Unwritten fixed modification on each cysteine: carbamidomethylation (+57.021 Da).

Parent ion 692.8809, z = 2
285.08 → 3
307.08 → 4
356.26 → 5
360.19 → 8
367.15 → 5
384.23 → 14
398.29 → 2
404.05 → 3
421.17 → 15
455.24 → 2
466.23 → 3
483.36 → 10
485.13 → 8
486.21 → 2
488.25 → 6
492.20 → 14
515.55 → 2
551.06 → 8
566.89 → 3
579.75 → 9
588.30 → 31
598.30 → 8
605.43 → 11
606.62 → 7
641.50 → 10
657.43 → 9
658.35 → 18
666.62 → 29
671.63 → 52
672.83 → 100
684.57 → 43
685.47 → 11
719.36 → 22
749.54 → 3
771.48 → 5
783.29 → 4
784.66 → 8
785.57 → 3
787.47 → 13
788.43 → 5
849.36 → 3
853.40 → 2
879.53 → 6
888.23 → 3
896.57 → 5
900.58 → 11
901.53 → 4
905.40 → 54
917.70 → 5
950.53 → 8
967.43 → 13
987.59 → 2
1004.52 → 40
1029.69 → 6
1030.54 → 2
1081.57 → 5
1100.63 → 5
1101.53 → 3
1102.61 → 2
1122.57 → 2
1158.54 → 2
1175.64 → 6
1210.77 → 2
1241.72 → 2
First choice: LQQDIEAVKGQR
Assignment confidence: leaning, 80%
Runners-up: LLEKNQENQLR [doubtful, 5%]
Another sequence also explains some of the peaks.
Observed mass: 1383.747 Da
Ion assignments under the best match:
| m/z | ion |
|---|---|
| 360.19 | y3 +GQR |
| 488.25 | y4 +K |
| 658.35 | y6 +AV |
| 787.47 | y7 +E |
| 900.58 | y8 +I |
| 485.13 | b4 |
| 598.30 | b5 +I |
| 1210.77 | b11 |
| 285.08 | y2-18 |
| 879.53 | b8-18 |
| 486.21 | b4 isotope |
| 788.43 | y7 isotope |
| 901.53 | y8 isotope |

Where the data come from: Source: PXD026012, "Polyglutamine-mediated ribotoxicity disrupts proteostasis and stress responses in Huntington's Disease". Species listed for the study: Homo sapiens and Mus musculus. Conditions of this sample: method: CID, ion trap MS/MS peak list (MaxQuant). Peptides were generated by digestion with trypsin. Low-resolution MS/MS; allow 0.5 m/z on fragment masses.